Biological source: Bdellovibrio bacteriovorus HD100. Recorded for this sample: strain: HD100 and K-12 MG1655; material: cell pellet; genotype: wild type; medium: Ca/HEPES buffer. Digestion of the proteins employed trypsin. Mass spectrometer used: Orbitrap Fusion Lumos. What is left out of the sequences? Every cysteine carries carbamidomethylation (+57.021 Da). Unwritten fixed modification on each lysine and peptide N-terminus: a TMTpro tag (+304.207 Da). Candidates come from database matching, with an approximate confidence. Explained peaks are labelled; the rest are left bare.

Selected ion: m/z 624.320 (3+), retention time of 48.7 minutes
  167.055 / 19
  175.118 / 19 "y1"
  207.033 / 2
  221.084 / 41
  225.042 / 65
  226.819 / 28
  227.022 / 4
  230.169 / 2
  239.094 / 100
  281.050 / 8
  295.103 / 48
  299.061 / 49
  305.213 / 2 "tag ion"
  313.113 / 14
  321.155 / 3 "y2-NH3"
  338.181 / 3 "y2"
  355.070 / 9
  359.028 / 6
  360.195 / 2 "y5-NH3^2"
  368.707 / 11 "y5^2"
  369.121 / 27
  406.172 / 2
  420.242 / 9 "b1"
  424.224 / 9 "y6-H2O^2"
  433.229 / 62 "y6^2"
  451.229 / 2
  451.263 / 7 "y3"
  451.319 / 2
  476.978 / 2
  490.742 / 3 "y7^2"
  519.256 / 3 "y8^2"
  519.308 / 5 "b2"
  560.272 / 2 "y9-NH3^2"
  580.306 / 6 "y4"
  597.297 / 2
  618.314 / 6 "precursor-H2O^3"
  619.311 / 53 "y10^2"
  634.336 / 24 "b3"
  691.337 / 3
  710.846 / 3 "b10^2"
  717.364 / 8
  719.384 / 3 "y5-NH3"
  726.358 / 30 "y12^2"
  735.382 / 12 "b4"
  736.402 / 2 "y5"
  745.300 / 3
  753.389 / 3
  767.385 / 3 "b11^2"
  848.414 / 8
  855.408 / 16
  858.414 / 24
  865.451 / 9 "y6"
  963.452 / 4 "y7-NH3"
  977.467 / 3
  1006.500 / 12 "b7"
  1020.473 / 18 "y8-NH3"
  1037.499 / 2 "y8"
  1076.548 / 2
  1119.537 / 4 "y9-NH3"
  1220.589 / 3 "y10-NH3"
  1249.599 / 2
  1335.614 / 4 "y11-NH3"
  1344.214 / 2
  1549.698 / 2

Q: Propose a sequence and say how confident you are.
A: DVDTVGDERELYR - 0.99

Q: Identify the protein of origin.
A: Uncharacterized protein (Bd0334, Q6MQW8), residues 289 to 301.

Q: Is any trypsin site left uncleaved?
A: 1; cleavage was missed after R9.